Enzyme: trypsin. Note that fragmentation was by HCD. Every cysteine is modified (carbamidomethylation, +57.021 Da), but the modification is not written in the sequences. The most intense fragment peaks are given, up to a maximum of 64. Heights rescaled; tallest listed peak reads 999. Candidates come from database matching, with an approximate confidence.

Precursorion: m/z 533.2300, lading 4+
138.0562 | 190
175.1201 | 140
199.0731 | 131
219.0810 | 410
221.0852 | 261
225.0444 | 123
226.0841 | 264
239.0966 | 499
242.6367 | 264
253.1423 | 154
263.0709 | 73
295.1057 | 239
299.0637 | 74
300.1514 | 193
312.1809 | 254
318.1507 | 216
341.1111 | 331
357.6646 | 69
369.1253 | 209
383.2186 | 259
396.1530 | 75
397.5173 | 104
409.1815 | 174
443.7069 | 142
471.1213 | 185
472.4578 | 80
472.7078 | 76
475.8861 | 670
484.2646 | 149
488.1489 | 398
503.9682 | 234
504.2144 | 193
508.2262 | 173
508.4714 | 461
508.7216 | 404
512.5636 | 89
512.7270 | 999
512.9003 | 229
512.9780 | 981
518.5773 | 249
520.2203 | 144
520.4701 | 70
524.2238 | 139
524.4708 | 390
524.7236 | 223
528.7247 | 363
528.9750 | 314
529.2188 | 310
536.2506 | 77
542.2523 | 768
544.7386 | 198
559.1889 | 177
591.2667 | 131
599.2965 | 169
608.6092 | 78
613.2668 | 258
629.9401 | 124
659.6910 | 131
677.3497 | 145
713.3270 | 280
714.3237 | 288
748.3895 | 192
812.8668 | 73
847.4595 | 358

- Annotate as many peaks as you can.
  [(175.1201, "y1 +R"), (312.1809, "y2 +H"), (383.2186, "y3 +A"), (484.2646, "y4 +T"), (242.6367, "y4²⁺"), (599.2965, "y5 +D"), (300.1514, "y5²⁺"), (714.3237, "y6 +D"), (357.6646, "y6²⁺"), (443.7069, "y8²⁺ +TA"), (544.7386, "y10²⁺ +SD"), (613.2668, "y11²⁺ +H"), (409.1815, "y11³⁺"), (713.3270, "y13²⁺ +SL"), (475.8861, "y13³⁺"), (518.5773, "y14³⁺ +Q"), (812.8668, "y15²⁺ +A"), (542.2523, "y15³⁺"), (591.2667, "y16³⁺ +M(+15.99)"), (472.4578, "y17⁴⁺ +D"), (226.0841, "b2-H2O"), (341.1111, "b3-H2O"), (488.1489, "b4-H2O"), (559.1889, "b5-H2O"), (528.7247, "parent-H2O⁴⁺"), (528.9750, "parent-NH3⁴⁺"), (219.0810, "int(M(+15.99)A)"), (263.0709, "int(DM(+15.99))"), (472.7078, "y17⁴⁺ iso1")]

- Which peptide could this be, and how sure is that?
  ENDM(+15.99)AQSLHSDTADDTAHR, 0.99